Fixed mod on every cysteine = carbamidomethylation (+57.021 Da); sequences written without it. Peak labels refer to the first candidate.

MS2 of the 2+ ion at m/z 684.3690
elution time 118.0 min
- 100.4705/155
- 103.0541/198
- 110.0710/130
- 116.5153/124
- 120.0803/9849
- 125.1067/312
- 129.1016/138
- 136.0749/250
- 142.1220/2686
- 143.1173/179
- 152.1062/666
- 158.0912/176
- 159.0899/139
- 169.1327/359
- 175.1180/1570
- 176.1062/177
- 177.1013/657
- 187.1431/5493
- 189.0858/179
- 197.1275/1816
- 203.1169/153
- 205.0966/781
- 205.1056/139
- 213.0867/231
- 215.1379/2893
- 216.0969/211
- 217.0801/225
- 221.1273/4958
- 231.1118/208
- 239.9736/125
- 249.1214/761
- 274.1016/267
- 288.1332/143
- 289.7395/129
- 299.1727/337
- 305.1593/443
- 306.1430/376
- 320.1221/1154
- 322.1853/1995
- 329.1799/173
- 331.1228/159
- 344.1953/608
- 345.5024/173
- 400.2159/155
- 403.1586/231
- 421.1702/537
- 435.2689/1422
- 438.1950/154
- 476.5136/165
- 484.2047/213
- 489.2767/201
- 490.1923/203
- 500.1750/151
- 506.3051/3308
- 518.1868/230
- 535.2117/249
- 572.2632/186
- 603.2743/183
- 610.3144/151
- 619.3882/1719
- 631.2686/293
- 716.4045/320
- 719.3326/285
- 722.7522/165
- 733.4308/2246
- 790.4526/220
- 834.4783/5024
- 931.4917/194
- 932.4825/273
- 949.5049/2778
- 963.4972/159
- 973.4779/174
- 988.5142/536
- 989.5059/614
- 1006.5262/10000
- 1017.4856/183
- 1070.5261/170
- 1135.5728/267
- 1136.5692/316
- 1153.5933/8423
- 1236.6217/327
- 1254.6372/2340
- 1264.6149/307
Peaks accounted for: 175.1180 y1 +R; 322.1853 y2 +F; 435.2689 y3 +I; 506.3051 y4 +A; 619.3882 y5 +L; 733.4308 y6 +N; 834.4783 y7 +T; 949.5049 y8 +D; 1006.5262 y9 +G; 1153.5933 y10 +F; 1254.6372 y11 +T; 215.1379 b2 +IT; 158.0912 y1-NH3; 305.1593 y2-NH3; 489.2767 y4-NH3; 716.4045 y6-NH3; 931.4917 y8-H2O; 932.4825 y8-NH3; 988.5142 y9-H2O; 989.5059 y9-NH3; 1135.5728 y10-H2O; 1136.5692 y10-NH3; 1236.6217 y11-H2O; 197.1275 b2-H2O; 344.1953 b3-H2O; 187.1431 a2; 177.1013 FG-CO internal; 189.0858 DT-CO internal; 205.0966 FG internal; 216.0969 TN internal; 217.0801 DT internal; 221.1273 TF-CO internal; 231.1118 TF-H2O internal; 249.1214 TF internal; 274.1016 GDT internal; 288.1332 TFG-H2O internal; 306.1430 TFG internal; 320.1221 FGD internal; 329.1799 TNL internal; 331.1228 DTN internal; 400.2159 TNLA internal; 421.1702 TFGD internal; 120.0803 Imm-F
Proposed peptides:
  ITFGDTNLAIFR 0.99
Theoretical neutral mass: 1366.7245 Da | Precursor error: -0.8 ppm | Bond coverage: 11 of 11 | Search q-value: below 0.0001 | Measured neutral mass: 1366.723 Da | Residues the ladder does not order: none

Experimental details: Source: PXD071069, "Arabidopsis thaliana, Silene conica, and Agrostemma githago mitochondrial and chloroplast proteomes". The study asks how loss of mitochondrial tRNA and ribosomal protein genes has reshaped the mitochondrial translation machinery, by comparing proteomes of purified mitochondria, purified chloroplasts and total leaf tissue across flowering plants with different mitochondrial gene content. Two biological replicates were taken per species and sample type. This subset holds the Arabidopsis thaliana purified chloroplast replicates. The sample: organism: Arabidopsis thaliana; strain: Col-0; material: purified chloroplasts from rosette leaves; time: about 9 weeks after sowing; medium: potting mix, short day (10 h light); extract: PreOmics iST lysis, S-trap tryptic digest. The proteins were cleaved with trypsin. The measurements used Q Exactive HF as the mass spectrometer and HCD for fragmentation.